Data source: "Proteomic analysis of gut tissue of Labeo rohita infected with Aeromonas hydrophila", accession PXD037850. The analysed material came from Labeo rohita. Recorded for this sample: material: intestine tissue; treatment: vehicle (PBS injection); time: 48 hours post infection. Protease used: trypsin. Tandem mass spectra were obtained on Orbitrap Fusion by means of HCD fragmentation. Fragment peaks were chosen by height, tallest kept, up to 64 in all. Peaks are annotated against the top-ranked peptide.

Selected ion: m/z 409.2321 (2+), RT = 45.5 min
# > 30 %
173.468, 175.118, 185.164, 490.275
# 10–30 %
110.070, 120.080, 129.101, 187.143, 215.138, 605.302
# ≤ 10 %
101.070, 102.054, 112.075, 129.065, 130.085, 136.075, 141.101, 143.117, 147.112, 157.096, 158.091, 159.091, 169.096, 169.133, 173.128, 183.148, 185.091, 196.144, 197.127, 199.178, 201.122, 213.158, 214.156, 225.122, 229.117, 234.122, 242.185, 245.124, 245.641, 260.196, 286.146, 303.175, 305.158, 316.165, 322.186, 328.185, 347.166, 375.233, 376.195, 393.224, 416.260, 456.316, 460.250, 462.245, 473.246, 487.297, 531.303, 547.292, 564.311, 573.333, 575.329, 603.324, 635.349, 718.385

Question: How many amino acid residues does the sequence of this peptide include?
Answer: It contains 7 residues.

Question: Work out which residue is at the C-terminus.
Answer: Arginine, R.

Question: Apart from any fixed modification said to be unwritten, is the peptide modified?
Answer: Nope.

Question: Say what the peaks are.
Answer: 175.118 [y1], 322.186 [y2], 393.224 [y3], 490.275 [y4], 245.641 [y4++], 605.302 [y5], 718.385 [y6], 213.158 [b2], 328.185 [b3], 158.091 [y1-NH3], 305.158 [y2-NH3], 376.195 [y3-NH3], 473.246 [y4-NH3], 185.164 [a2], 141.101 [internal PA-CO], 169.096 [internal PA], 201.122 [internal LD-CO], 229.117 [internal LD], 316.165 [internal PAF], 120.080 [Imm-F]

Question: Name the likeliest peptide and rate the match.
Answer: VLDPAFR - 99%

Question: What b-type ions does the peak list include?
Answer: b2 and b3.

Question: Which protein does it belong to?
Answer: Laminin subunit beta-2 (ROHU_019868, A0A498N3Q6), residues 426 to 432.